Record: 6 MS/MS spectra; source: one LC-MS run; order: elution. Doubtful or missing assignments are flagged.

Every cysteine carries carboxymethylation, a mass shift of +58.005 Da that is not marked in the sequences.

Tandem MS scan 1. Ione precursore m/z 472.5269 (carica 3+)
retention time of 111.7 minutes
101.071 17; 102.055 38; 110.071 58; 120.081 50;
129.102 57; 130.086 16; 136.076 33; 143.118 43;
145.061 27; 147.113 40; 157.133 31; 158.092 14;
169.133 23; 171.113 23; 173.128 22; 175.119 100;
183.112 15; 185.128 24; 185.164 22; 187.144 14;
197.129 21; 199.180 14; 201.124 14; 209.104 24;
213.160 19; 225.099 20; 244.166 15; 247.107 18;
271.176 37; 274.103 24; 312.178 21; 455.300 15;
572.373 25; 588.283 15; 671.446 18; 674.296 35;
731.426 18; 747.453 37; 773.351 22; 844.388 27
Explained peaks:
ion	m/z
y1 +R	175.119
y2 +H	312.178
y4 +FE	588.283
b2 +AH	209.104
y1-NH3	158.092
imm(E)	102.055
imm(H)	110.071
imm(F)	120.081
Interpretation: AHCDDLDFEHR
Match probability: 0.50
Next best: something unlisted (confidence 0.50)
Observed mass: 1414.559 Da

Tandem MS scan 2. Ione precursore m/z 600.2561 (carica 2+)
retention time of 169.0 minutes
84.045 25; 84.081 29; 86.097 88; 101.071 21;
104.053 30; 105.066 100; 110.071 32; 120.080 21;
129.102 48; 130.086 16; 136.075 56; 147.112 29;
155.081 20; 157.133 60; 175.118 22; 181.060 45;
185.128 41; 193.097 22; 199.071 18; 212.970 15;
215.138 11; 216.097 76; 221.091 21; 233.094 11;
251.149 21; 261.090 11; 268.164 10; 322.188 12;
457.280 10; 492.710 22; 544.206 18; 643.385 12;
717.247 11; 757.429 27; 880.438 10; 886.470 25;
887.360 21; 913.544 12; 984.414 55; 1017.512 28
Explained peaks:
ion	m/z
y1 +K	147.112
y7	887.360
y8 +P	984.414
y8(2+)	492.710
b2 +SQ	216.097
y1-H2O	129.102
y1-NH3	130.086
b2-NH3	199.071
int(PGL)	268.164
int(PGLCN[Deamidated])	544.206
imm(Q-NH3)	84.045
imm(K-NH3)	84.081
imm(L/I)	86.097
imm(Q)	101.071
imm(M)	104.053
imm(Y)	136.075
Interpretation: SQPGLCN[Deamidated]MYK
Match probability: 0.80
Next best: something unlisted (confidence 0.20)
Observed mass: 1198.498 Da

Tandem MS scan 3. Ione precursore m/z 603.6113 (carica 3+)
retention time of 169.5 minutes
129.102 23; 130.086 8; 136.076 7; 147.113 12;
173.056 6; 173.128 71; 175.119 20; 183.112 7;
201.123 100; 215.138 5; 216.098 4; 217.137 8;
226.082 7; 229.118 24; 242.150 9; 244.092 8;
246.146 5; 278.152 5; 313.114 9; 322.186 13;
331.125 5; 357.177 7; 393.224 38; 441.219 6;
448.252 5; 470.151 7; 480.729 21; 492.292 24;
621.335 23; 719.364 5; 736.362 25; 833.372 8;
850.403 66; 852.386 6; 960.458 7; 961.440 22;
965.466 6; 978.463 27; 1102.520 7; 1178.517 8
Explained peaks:
ion	m/z
y1 +K	147.113
y2 +M	278.152
y3 +Y	441.219
y9	1178.517
b2 +SL	201.123
y1-H2O	129.102
y1-NH3	130.086
y15-NH3(2+)	852.386
b2-H2O	183.112
a2	173.128
int(GAS)	216.098
int(DGA)	244.092
int(DGAS)	331.125
int(LDGA)	357.177
imm(Y)	136.076
Interpretation: SLDGASVDENHEIYMK picked at isotope +1
Match probability: 0.90
Calculated mass: 1806.8094 Da
Taxon: Callithrix jacchus
Observed mass: 1807.812 Da (M+1 peak)

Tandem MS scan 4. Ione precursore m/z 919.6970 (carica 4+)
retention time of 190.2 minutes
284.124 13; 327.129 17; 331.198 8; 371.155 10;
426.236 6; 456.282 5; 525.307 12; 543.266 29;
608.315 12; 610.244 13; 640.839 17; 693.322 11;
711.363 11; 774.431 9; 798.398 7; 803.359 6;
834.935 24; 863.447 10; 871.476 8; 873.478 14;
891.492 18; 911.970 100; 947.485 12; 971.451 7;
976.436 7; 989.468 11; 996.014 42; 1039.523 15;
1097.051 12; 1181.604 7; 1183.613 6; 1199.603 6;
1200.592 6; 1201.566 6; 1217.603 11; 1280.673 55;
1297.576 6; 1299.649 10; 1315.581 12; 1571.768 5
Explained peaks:
ion	m/z
y8	774.431
y9 +P	871.476
y13	1183.613
y14 +P	1280.673
y14(2+)	640.839
y18(2+)	834.935
y19(2+) +G	863.447
y20(2+) +P	911.970
y20(3+)	608.315
y21(2+) +A	947.485
y22(2+) +P	996.014
y23(2+) +S	1039.523
y24(2+) +D	1097.051
b4	456.282
b9	989.468
b11 +PD	1201.566
b12 +N	1315.581
b5-H3PO4	525.307
b9-H3PO4	891.492
b9-H2O	971.451
b12-H3PO4	1217.603
b12-H2O	1297.576
int(PAD)	284.124
int(PDN)	327.129
int(PADS)	371.155
int(PGPPGH)	543.266
int(PDNPAD)	610.244
Interpretation: EKVVS[Phospho]PPATPDNPADSPAPGPPGHPGPTGPPGPPGPPR
Match probability: 0.85
Next best: something unlisted (confidence 0.15)
Calculated mass: 3674.7519 Da
Mass error: +1.9 ppm
Taxon: Callithrix jacchus
Observed mass: 3674.759 Da

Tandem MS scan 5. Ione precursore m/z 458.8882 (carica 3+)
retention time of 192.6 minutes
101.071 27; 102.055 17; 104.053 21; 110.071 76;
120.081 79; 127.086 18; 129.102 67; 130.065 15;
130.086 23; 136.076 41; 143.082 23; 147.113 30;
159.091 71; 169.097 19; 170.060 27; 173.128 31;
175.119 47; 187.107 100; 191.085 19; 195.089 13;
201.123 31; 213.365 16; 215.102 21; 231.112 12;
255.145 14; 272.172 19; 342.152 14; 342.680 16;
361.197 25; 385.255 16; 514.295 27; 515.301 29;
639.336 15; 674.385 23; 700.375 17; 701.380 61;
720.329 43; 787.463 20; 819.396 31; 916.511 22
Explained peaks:
ion	m/z
y1 +R	175.119
y2 +W	361.197
y5 +TEE	720.329
y6 +V	819.396
b2 +VD	215.102
a2	187.107
int(FGH)	342.152
imm(E)	102.055
imm(H)	110.071
imm(F)	120.081
imm(W)	159.091
Interpretation: VDFGHVTEEWR
Match probability: 0.98
Calculated mass: 1373.6364 Da
Mass error: +4.6 ppm
Observed mass: 1373.643 Da

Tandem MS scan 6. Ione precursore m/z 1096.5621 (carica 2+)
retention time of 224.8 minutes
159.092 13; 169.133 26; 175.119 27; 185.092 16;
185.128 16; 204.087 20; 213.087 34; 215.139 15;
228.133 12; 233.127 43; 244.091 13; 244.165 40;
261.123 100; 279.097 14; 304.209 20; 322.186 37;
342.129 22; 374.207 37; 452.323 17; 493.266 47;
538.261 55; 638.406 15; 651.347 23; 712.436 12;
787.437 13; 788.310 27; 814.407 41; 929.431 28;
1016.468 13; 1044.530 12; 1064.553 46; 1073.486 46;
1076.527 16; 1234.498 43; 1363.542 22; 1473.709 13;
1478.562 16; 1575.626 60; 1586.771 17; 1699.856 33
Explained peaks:
ion	m/z
y4	493.266
b7	712.436
b14	1586.771
b15 +I	1699.856
y2-H2O	215.139
Interpretation: KGQVLSVCVEEENIIPYIT
Match probability: 0.60
Next best: something unlisted (confidence 0.40)
Observed mass: 2191.110 Da

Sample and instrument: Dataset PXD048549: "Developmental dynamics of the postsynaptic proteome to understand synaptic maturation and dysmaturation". The study covers Callithrix jacchus and Mus musculus. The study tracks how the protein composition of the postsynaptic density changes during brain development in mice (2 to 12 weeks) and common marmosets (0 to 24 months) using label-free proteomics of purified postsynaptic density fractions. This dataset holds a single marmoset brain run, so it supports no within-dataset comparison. Conditions of this sample: health: normal; time: adult; extract: postsynaptic density fraction. Protein cleavage by trypsin. Instrument: Q Exactive HF-X (fragmentation by HCD).